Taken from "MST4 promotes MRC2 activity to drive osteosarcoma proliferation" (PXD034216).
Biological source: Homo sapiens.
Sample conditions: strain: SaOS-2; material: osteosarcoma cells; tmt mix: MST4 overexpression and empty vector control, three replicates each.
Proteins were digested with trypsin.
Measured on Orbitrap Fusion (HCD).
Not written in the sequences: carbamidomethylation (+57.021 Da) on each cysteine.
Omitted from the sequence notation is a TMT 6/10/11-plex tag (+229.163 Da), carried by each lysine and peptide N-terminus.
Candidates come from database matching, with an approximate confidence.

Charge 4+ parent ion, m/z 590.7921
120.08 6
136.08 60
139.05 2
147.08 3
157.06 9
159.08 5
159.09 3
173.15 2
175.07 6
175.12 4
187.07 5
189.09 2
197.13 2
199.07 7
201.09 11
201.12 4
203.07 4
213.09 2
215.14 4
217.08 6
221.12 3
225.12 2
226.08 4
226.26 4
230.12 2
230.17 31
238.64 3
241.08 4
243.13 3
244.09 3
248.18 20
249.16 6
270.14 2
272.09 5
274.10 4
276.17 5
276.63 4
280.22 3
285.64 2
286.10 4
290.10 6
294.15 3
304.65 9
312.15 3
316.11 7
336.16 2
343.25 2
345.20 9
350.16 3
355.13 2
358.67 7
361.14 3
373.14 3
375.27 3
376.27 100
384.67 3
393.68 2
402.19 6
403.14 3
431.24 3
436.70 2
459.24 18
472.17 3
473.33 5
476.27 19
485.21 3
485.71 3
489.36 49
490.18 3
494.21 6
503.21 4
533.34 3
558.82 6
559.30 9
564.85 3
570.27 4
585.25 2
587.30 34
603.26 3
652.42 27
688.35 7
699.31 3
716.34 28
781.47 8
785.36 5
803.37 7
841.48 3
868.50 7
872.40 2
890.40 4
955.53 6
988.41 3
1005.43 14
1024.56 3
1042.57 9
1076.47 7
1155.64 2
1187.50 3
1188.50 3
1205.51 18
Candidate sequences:
- DNQESSDAELSSSEYIK | confident, 99%
Modifications: only the fixed ones
Intensity explained: 74%
Backbone bonds with an ion: 16 of 16
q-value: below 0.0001
From protein: Chromosome alignment-maintaining phosphoprotein 1 (CHAMP1, Q96JM3)
Protein positions: 622-638
Neutral mass: 2359.139 Da
Stretches of unproven order: none
Fragment assignments: 136.08 Y immonium | 147.08 int. SS-CO | 157.06 int. SS-H2O | 159.08 int. DA-CO | 175.07 int. SS | 187.07 int. DA | 189.09 int. ES-CO | 199.07 int. ES-H2O | 201.09 int. AE | 201.12 int. LS | 203.07 int. SD | 215.14 int. EL-CO | 217.08 int. ES | 225.12 int. EL-H2O | 230.17 whole tag | 243.13 int. EL | 272.09 int. SSD-H2O | 274.10 int. SDA | 290.10 int. SSD | 316.11 int. DAE | 345.20 b1 | 361.14 int. SSDA | 376.27 y1 | 403.14 int. SDAE | 431.24 a2 | 459.24 b2 | 489.36 y2 | 559.30 a3 | 570.27 b3-NH3 | 587.30 b3 | 652.42 y3 | 688.35 a4 | 699.31 b4-NH3 | 716.34 b4 | 781.47 y4 | 785.36 b5-H2O | 803.37 b5 | 868.50 y5 | 872.40 b6-H2O | 890.40 b6 | 955.53 y6 | 988.41 b7-NH3 | 1005.43 b7 | 1024.56 y7-H2O | 1042.57 y7 | 1076.47 b8 | 1155.64 y8 | 1187.50 b9-H2O | 1188.50 b9-H2O+i | 1205.51 b9